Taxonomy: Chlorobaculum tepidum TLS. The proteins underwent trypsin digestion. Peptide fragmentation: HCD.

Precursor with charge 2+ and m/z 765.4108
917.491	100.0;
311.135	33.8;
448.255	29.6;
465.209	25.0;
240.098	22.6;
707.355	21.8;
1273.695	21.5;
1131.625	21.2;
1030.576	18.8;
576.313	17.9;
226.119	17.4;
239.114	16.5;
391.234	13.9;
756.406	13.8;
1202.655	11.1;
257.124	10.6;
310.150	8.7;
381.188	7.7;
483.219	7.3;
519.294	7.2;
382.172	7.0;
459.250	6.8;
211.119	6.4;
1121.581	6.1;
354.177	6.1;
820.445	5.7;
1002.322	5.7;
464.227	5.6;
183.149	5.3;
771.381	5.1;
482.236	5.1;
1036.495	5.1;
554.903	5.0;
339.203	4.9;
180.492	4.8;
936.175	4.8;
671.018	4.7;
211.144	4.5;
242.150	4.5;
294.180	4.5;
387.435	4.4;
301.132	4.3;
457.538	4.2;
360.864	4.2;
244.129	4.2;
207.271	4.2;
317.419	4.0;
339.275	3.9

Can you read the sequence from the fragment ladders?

At charge 2+, a precursor m/z of 765.4108 gives a neutral mass of 1528.807 Da.

Take water plus a proton (19.018) as the start and read the y series from the C-terminus:
y2 294.180: +275.162 = a gap, perhaps F + K
y3 391.234: +97.054 = P
y4 448.255: +57.021 = G
y5 519.294: +71.039 = A
y6 576.313: +57.019 = G
y7 707.355: +131.042 = M
y8 820.445: +113.090 = L/I
y9 917.491: +97.046 = P
y10 1030.576: +113.085 = L/I
y11 1131.625: +101.049 = T
y12 1202.655: +71.030 = A
y13 1273.695: +71.040 = A
Remaining mass between the last y ion and MH+: 256.12 = possibly Q + Q

Sequence with mass gaps: [gap 256.12]AATLPLMGAGP[gap 275.162]. Leu and Ile weigh the same, so both are written L.

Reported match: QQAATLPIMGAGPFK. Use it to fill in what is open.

Gap 256.12 -> QQ (256.117)
Gap 275.162 -> FK (275.163)
Whole peptide: calculated 1528.807 Da, measured 1528.807.

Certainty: 99%
Annotated peaks:
* 183.149 = internal-LP-CO
* 211.144 = internal-LP
* 226.119 = internal-AGP
* 239.114 = b2-H2O
* 240.098 = b2-NH3
* 244.129 = internal-AAT
* 257.124 = b2
* 294.180 = y2
* 310.150 = b3-H2O
* 311.135 = b3-NH3
* 354.177 = y7^2+
* 381.188 = b4-H2O
* 382.172 = b4-NH3
* 391.234 = y3
* 448.255 = y4
* 459.250 = y9^2+
* 482.236 = b5-H2O
* 483.219 = b5-NH3
* 519.294 = y5
* 576.313 = y6
* 707.355 = y7
* 756.406 = precursor-H2O^2+
* 820.445 = y8
* 917.491 = y9
* 1030.576 = y10
* 1121.581 = b12-H2O
* 1131.625 = y11
* 1202.655 = y12
* 1273.695 = y13